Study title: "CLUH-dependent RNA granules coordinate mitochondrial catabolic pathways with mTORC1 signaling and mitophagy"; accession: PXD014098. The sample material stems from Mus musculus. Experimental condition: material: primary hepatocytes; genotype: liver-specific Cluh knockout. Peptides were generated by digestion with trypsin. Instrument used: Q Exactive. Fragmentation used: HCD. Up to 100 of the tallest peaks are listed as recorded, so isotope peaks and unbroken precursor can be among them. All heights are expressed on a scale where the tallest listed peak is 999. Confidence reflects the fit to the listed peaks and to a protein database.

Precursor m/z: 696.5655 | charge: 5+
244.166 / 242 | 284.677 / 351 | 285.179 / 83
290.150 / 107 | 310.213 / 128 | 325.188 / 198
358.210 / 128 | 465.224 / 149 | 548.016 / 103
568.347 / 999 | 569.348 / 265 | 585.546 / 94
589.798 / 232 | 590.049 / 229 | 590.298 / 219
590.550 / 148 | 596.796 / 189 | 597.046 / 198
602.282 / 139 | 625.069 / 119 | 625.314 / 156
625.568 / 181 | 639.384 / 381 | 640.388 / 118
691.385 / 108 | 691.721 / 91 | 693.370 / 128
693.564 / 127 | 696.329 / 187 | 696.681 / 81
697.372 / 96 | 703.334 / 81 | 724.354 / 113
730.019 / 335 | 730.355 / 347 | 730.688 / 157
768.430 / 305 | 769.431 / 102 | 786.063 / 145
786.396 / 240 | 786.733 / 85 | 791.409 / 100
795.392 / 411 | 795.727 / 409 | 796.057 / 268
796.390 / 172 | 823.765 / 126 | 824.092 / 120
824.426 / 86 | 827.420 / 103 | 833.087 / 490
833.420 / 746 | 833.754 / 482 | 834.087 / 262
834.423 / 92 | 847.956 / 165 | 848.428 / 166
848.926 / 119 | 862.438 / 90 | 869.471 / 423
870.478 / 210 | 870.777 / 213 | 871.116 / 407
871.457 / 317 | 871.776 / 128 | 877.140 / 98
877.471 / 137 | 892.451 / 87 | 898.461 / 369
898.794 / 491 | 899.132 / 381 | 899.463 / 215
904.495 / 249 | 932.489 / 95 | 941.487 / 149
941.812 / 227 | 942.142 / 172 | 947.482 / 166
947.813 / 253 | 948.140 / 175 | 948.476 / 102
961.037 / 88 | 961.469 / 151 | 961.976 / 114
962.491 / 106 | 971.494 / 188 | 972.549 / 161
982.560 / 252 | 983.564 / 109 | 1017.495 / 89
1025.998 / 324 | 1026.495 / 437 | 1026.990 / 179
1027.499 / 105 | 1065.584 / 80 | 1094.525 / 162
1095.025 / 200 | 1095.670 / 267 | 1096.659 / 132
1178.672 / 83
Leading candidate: [Formyl]-IWHHTFYNELRVAPEEHPVLLTEAPLNPK (0.85)
Calculated mass: 3477.7834 Da; Explained intensity: 61%; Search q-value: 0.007
Identified fragments:
- y2, 244.166
- y5^2+, 284.677
- y5^2+ isotope, 285.179
- int. PVL, 310.213
- int. PLN, 325.188
- y3, 358.210
- b3, 465.224
- y5, 568.347
- y5 isotope, 569.348
- b4, 602.282
- y6, 639.384
- y6 isotope, 640.388
- b5, 703.334
- b17^3+, 730.019
- b17^3+ isotope, 730.355
- b17^3+ 2nd isotope, 730.688
- y7, 768.430
- y7 isotope, 769.431
- b19^3+, 795.392
- b19^3+ isotope, 795.727
- b19^3+ 2nd isotope, 796.057
- b19^3+ 3rd isotope, 796.390
- b20^3+, 833.087
- b20^3+ isotope, 833.420
- b20^3+ 2nd isotope, 833.754
- b20^3+ 3rd isotope, 834.087
- b13^2+, 848.428
- b13^2+ isotope, 848.926
- y8, 869.471
- y8 isotope, 870.478
- b21^3+, 870.777
- b21^3+ isotope, 871.116
- b21^3+ 2nd isotope, 871.457
- y23^3+, 877.140
- y23^3+ isotope, 877.471
- b23^3+, 947.482
- b23^3+ isotope, 947.813
- b23^3+ 2nd isotope, 948.140
- b23^3+ 3rd isotope, 948.476
- b15^2+, 961.469
- b15^2+ isotope, 961.976
- y9, 982.560
- y9 isotope, 983.564
- b16^2+, 1025.998
- b16^2+ isotope, 1026.495
- b16^2+ 2nd isotope, 1026.990
- b16^2+ 3rd isotope, 1027.499
- b17^2+, 1094.525
- b17^2+ isotope, 1095.025